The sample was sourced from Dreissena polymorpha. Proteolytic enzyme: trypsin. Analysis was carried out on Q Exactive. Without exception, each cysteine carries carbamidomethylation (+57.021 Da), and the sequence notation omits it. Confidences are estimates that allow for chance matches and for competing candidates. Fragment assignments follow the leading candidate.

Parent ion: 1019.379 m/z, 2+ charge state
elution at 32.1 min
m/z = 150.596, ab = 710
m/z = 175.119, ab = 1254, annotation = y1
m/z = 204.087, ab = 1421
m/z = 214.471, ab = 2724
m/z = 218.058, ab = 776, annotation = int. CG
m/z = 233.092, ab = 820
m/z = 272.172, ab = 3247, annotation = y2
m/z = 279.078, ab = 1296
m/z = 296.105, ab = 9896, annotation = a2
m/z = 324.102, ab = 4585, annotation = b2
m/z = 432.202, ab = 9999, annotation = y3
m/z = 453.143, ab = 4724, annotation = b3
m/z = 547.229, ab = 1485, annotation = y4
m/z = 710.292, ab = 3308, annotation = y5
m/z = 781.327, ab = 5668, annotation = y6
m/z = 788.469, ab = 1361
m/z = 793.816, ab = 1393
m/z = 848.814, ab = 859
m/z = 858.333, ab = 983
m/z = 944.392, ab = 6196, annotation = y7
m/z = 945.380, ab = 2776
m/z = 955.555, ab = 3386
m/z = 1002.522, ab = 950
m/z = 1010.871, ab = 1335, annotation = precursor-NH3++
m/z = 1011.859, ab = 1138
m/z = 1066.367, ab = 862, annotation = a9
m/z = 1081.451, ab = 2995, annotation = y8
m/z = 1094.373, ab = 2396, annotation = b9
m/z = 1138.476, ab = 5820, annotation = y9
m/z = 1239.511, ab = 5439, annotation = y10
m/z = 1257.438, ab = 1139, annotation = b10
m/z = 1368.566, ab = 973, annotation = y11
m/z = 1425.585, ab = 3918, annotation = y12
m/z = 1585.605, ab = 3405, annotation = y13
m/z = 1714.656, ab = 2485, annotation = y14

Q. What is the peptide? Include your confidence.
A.
  CYECGETGHYAYDCPR	99%

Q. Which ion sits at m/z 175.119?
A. For m/z 175.119, the assignment is y1: the last residue (R), charge 1+.

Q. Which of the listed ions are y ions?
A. y1, y2, y3, y4, y5, y6, y7, y8, y9, y10, y11, y12, y13 and y14.